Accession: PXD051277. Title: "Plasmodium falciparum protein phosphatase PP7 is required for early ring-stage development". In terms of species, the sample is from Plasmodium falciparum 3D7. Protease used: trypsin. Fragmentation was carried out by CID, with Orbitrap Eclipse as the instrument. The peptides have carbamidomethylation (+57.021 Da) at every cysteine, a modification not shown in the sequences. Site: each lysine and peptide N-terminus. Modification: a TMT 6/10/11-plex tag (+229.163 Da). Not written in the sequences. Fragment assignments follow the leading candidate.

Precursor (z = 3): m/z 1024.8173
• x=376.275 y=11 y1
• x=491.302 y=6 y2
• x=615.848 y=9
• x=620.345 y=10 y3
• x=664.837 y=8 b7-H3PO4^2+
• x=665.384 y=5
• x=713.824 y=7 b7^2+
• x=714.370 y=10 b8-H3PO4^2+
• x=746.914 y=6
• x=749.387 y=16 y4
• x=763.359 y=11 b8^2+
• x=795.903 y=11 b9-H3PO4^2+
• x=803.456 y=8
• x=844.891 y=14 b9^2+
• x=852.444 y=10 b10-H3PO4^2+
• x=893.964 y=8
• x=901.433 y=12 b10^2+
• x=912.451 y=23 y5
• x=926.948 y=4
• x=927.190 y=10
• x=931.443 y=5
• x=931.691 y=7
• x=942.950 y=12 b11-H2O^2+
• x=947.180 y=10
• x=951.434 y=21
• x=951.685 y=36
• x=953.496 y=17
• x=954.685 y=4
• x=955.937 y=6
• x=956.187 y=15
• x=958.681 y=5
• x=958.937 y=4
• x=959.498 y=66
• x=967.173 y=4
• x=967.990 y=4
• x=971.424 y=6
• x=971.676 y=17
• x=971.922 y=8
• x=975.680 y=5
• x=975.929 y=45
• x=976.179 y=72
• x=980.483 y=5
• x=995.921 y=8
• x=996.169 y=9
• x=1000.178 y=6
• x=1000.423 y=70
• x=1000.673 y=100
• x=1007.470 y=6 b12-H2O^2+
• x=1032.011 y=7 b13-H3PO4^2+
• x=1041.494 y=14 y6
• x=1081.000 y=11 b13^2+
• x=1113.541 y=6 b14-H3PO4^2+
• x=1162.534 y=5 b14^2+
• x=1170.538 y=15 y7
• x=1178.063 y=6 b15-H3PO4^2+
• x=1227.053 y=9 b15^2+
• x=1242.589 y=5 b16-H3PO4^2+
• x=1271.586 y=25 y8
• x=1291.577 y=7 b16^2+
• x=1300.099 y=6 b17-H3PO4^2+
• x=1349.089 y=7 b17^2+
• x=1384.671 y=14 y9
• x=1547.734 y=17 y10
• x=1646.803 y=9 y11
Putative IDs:
- KIYS(ph)S(ph)NDVYLTEEYEEDK, probability 75%
- KIY(ph)SS(ph)NDVYLTEEYEEDK, probability 10%
- KIY(ph)S(ph)SNDVYLTEEYEEDK, probability 10%
Too few site-determining ions to place the modification firmly.
Organism: Plasmodium falciparum